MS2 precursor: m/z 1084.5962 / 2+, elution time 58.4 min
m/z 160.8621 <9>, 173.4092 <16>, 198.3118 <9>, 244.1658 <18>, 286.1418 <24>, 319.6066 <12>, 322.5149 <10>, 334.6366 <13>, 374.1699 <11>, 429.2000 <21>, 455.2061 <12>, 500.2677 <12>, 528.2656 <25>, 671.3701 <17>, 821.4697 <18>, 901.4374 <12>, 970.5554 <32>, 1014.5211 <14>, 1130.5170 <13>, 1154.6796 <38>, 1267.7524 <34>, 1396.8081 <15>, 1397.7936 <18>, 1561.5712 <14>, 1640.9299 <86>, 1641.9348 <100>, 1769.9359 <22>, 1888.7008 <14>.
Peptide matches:
- VADLEPFEIAIADTIGVAVPK, probability 0.90
PTMs: none
Molecular formula: C100H162N22O31
Mass error: +0.1 ppm
Explained intensity: 68%
Bonds covered: 7 of 20
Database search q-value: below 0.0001
Source protein: Hydroxymethylglutaryl-CoA lyase YngG (yngG2, A0A0D8FUS3)
Position in protein: 165-185
Precursor neutral mass: 2167.178 Da
Explained peaks: 244.1658 y2; 970.5554 y10; 1154.6796 y12; 1267.7524 y13; 1396.8081 y14; 1640.9299 y16; 286.1418 b3; 528.2656 b5; 901.4374 b8; 1014.5211 b9; 374.1699 int. EPF; 429.2000 int. ADLE; 1641.9348 y16 M+1

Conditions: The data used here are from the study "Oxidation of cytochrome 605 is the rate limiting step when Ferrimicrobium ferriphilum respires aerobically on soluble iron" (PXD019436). The sample is from Ferrimicrobium acidiphilum DSM 19497. Recorded for this sample: strain: DSM 19497; material: cells. Enzyme: trypsin. The peptide ions were fragmented by HCD; the mass spectrometer was Orbitrap Fusion.